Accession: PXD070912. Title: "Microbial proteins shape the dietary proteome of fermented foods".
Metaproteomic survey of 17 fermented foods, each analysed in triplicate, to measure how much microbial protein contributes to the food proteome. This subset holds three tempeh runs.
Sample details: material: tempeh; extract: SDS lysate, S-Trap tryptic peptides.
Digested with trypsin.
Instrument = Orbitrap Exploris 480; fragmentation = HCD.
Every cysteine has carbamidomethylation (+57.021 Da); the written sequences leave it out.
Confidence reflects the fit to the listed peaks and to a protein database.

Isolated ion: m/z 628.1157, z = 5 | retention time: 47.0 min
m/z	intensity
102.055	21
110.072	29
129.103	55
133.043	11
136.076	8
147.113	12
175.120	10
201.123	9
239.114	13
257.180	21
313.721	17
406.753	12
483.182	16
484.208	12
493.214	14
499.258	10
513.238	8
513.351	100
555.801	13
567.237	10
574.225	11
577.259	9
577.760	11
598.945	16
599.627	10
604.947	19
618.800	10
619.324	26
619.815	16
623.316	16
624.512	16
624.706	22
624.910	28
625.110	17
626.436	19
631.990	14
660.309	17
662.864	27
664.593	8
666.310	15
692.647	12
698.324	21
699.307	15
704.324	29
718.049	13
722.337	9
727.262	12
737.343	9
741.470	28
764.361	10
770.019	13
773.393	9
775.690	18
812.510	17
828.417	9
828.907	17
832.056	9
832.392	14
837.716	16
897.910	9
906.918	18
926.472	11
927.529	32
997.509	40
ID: HTEDGKSETPAVKSDETPSNVDADIPLRK (prob. 90%)
PTMs: none
Molecular formula: C131H214N38O51
Monoisotopic mass: 3135.5320 Da
Error: +3.2 ppm
Bond coverage: 13 of 28
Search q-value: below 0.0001
Measured neutral mass: 3135.542 Da
Assigned peaks:
immonium E: 102.06
immonium H: 110.07
y1-H2O: 129.10
y1: 147.11
b2: 239.11
y4++: 257.18
y5++: 313.72
y7++: 406.75
b4: 483.18
b9-H2O++: 484.21
b9++: 493.21
y4: 513.35
b11++: 577.26
b11++ M+1: 577.76
b17+++: 604.95
precursor-H2O^5: 624.51
precursor-NH3^5: 624.71
precursor-NH3^5 M+1: 624.91
precursor-NH3^5 M+2: 625.11
y5: 626.44
y12++: 662.86
b19+++: 666.31
b20+++: 704.32
y20+++: 718.05
b21+++: 737.34
y6: 741.47
b22+++: 775.69
b24+++: 837.72
b17-H2O++: 897.91
b17++: 906.92
y8: 927.53